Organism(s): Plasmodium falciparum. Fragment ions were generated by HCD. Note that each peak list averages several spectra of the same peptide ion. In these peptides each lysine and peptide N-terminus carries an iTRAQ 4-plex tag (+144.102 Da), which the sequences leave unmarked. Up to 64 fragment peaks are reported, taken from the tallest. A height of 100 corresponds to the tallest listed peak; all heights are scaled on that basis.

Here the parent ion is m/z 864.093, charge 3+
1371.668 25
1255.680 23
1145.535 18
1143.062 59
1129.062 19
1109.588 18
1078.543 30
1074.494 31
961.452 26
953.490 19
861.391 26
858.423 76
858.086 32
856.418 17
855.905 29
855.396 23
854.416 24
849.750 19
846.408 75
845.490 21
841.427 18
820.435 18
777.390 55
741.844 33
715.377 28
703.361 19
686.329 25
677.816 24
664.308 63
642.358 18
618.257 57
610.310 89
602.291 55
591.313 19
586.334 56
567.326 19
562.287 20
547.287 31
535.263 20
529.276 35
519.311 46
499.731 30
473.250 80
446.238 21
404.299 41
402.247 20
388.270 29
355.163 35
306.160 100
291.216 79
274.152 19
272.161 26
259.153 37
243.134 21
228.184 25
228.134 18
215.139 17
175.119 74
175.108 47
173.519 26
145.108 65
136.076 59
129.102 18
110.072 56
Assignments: 175.119 (y1) | 306.160 (y2) | 610.310 (y10^2) | 961.452 (y18^2) | 1074.494 (y20^2) | 1145.535 (y22^2) | 1371.668 (b13) | 686.329 (b13^2) | 1078.543 (b20^2) | 1143.062 (b21^2) | 677.816 (b13-NH3^2) | 858.086 (parent-H2O^3) | 858.423 (parent-NH3^3) | 145.108 (tag ion)
Candidate: RAAPEASGTPSSDAVSRLEEEMR
Reliability: 90%
Runners-up: none close
Monoisotopic mass: 2589.2575 Da; Residues the ladder does not order: P4-E5, A6-D13, A14-E20